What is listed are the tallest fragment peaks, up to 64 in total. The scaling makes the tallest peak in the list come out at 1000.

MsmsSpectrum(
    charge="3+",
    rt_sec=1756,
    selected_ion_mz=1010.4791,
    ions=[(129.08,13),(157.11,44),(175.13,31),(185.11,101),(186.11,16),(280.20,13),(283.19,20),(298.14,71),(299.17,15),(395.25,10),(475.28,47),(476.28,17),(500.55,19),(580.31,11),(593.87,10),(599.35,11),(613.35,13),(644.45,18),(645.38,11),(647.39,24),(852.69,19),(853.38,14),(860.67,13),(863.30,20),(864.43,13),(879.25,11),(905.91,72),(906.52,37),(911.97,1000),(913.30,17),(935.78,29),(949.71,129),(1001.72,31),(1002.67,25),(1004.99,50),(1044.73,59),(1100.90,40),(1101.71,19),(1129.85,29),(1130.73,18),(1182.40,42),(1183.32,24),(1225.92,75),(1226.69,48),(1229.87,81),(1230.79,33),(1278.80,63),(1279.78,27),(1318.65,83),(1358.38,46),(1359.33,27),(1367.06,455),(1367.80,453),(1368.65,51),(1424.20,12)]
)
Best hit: SPIPGQSYLGTERPSSVSSVHSEGDYHR [confident]
Formula: C129H197N39O46
Precursor mass error: -4.0 ppm
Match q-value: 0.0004
Protein's organism: Mus musculus
Observed mass: 3028.415 Da
Ion assignments:
y(25)++	1367.06
b(2)	185.11
y(22)++	1225.92
b(3)	298.14
y(3)	475.28
y(21)++	1182.40
y(1)	175.13
y(5)	647.39
y(7)	863.30
y(3) isotope	476.28
y(7) isotope	864.43
b(6)	580.31
b(4)	395.25

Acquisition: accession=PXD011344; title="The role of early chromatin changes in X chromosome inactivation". The material is from Mus musculus. Digestion was done with trypsin. The measurements used Orbitrap Fusion as the mass spectrometer and HCD for fragmentation. The fragment scans are low resolution (about ±0.5 m/z).